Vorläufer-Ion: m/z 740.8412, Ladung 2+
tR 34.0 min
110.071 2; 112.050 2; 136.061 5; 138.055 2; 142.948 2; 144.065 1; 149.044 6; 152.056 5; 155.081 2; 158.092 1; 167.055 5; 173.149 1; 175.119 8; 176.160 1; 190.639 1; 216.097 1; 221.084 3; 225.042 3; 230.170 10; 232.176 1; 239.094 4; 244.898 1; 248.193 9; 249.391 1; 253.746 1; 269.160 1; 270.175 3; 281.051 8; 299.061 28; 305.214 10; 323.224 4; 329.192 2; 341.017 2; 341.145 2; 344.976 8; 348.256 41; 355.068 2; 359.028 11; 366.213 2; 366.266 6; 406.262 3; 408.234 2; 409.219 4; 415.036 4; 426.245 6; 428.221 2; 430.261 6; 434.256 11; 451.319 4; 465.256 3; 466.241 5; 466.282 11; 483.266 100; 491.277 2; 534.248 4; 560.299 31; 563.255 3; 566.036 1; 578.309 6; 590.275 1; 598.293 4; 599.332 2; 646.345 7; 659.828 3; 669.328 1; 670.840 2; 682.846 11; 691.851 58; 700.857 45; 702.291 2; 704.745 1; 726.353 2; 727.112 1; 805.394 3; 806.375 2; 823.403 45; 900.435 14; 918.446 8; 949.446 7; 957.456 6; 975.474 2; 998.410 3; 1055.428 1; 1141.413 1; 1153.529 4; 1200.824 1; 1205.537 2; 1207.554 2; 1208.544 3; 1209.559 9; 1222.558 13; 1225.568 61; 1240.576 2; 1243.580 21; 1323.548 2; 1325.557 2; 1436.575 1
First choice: [TMTpro]-EGS[Phospho]PGADGPPGR
Certainty: near certain, 99%
Alternatives: none close
Mods: a TMTpro tag on the N-terminus and phosphorylation on S3; Theoretical neutral mass: 1479.6680 Da; Precursor mass error: -0.1 ppm; Matched intensity: 43%; Bonds covered: 10 of 11; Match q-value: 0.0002; Protein: Collagen alpha-1(II) chain (Col2a1, P28481); Protein positions: 1037-1048; Precursor neutral mass: 1479.668 Da; Order not shown by the fragments: P10-G11
Annotation: 175.119: y1, 329.192: y3, 426.245: y4, 483.266: y5, 598.293: y6, 669.328: y7, 726.353: y8, 823.403: y9, 434.256: b1, 491.277: b2, 998.410: b7, 1055.428: b8, 158.092: y1-NH3, 408.234: y4-H2O, 409.219: y4-NH3, 466.241: y5-NH3, 805.394: y9-H2O, 806.375: y9-NH3, 949.446: y11-H3PO4, 560.299: b3-H3PO4, 900.435: b7-H3PO4, 957.456: b8-H3PO4, 406.262: a1, 691.851: precursor-H3PO4²⁺, 155.081: internal-PG, 341.145: internal-PGAD, 305.214: tag ion

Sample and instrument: Sample from Mus musculus. The sample: material: chondrocytes; extract: phosphopeptide enriched (Fe-NTA); fraction: 11. The protease here was trypsin. Instrument for these spectra: Orbitrap Fusion Lumos.